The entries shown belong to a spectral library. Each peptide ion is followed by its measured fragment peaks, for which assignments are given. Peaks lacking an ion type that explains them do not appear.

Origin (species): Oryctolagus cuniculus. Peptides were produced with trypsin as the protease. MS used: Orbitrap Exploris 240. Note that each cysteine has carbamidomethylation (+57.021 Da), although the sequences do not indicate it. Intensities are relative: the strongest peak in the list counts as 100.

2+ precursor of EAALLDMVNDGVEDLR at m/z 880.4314
157.134 15 int. AL-CO
173.092 22 a2
175.119 41 y1
183.077 9 b2-H2O
185.128 18 int. AL
201.087 42 b2
254.114 22 b3-H2O
256.166 10 int. AAL
272.124 86 b3
288.203 100 y2
342.203 16 int. LLD
357.215 14 a4
367.197 16 b4-H2O
385.207 20 b4
403.228 12 y3
595.312 9 b6-H2O
688.364 83 y6
803.389 21 y7
900.402 7 y8-NH3
917.433 64 y8
1016.502 50 y9
1147.544 50 y10
1245.531 10 y11-NH3
1262.568 88 y11
1375.659 54 y12
1488.744 8 y13
Probability correct: 99%